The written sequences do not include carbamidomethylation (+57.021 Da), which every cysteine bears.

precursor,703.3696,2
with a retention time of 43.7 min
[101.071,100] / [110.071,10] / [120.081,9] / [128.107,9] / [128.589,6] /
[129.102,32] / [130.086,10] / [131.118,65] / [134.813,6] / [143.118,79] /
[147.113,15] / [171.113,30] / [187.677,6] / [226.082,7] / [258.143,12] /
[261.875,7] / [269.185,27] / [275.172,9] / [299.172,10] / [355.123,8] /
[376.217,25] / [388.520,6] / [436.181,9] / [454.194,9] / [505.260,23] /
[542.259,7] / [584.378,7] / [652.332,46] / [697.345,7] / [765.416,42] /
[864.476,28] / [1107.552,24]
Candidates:
* GLQNEVIFETQK - 0.99
PTMs: none
Molecular formula: C62H100N16O21
Theoretical neutral mass: 1404.7249 Da
Error: -0.2 ppm
Intensity explained: 73%
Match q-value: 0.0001
From protein: Malate:quinone oxidoreductase (mqo, O24913)
Location: 87-98
Annotated peaks: 101.071 [imm. Q], 120.081 [imm. F], 129.102 [y1-18], 130.086 [y1-17], 143.118 [a2], 147.113 [y1], 171.113 [b2], 258.143 [y2-17], 275.172 [y2], 299.172 [b3], 376.217 [y3], 505.260 [y4], 542.259 [b5], 652.332 [y5], 765.416 [y6], 864.476 [y7], 1107.552 [y9]

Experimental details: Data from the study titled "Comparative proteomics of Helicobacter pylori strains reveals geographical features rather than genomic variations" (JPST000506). Sample conditions: organism: Helicobacter pylori. The peptides result from digestion with trypsin.